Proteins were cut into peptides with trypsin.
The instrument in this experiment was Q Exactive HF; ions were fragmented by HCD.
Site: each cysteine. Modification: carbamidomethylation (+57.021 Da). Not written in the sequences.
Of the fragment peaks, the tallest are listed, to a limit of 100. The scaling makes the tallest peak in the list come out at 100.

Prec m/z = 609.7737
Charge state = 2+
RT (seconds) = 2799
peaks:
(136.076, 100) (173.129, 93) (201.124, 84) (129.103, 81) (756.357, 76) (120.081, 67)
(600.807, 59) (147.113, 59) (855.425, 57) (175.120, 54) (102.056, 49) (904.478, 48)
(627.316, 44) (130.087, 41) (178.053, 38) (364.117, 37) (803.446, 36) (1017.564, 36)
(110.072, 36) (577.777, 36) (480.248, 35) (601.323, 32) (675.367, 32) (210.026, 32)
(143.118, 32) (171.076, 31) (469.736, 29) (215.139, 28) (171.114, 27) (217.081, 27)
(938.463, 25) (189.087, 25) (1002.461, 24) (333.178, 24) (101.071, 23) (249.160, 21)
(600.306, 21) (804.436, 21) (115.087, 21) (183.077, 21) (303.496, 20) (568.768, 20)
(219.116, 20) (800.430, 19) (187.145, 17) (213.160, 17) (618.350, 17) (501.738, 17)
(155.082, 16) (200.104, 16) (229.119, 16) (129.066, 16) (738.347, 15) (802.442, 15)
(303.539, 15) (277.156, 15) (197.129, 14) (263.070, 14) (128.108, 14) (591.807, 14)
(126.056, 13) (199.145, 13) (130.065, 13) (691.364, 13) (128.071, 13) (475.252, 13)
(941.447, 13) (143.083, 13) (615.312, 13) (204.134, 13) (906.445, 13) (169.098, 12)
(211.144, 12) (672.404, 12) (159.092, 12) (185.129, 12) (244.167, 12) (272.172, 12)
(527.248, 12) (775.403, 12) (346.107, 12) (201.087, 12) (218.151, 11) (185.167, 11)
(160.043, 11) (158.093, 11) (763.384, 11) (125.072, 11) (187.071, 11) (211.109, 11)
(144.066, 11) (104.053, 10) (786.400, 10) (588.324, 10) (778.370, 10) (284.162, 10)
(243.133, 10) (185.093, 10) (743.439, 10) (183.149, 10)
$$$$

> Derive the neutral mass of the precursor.
Take the m/z, subtract 1.00728, multiply what remains by 2, and you get 1217.533 Da.

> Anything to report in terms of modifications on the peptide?
Yes, modified as follows: oxidation on M3.

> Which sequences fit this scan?
TDM(ox)VEFFGEK
Estimated probability: 99%
Other candidates: none found

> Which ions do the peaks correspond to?
147.113 y(1)
333.178 y(3)
480.248 y(4)
627.316 y(5)
756.357 y(6)
855.425 y(7)
1002.461 y(8)
501.738 y(8)²⁺
217.081 b(2)
364.117 b(3)
129.103 y(1)-H2O
130.087 y(1)-NH3
738.347 y(6)-H2O
938.463 y(8)-CH4SO
469.736 y(8)-CH4SO²⁺
346.107 b(3)-H2O
189.087 a(2)
102.056 imm(E)
104.053 imm(M)
120.081 imm(F)
Probable co-eluting peptide: SILTQSLEQAK, charge 2, m/z 609.34; its peaks: b(2) 201.124, y(2) 218.151, y(4) 475.252, y(6) 675.367, y(8) 904.478, y(9) 1017.564